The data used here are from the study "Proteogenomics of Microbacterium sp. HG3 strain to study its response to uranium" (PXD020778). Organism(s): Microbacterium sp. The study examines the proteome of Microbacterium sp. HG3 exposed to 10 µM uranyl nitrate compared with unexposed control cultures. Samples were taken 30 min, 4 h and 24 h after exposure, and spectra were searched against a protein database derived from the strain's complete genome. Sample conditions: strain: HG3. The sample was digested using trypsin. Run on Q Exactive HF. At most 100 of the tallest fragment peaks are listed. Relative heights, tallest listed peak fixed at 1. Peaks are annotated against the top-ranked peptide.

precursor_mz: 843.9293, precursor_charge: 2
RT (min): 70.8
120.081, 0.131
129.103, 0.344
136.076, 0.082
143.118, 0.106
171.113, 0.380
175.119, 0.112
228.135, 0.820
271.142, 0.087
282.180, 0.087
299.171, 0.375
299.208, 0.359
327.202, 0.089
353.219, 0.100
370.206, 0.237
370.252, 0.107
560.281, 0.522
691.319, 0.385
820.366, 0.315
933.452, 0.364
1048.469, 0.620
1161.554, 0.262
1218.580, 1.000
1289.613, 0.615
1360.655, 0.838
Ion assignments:
y1 +R: 175.119
y6: 560.281
y7 +M: 691.319
y8 +E: 820.366
y9 +L: 933.452
y10 +D: 1048.469
y11 +L: 1161.554
y12 +G: 1218.580
y13 +A: 1289.613
y14 +A: 1360.655
b2 +VA: 171.113
b3 +G: 228.135
b4 +V: 327.202
a2: 143.118
a4: 299.208
internal AGVA: 299.171
Best hit: VAGVAAGLDLEMPSSGGR (confident)
Modifications: none
Molecular formula: C70H119N21O25S
Precursor error: +2.0 ppm
Measured neutral mass: 1685.844 Da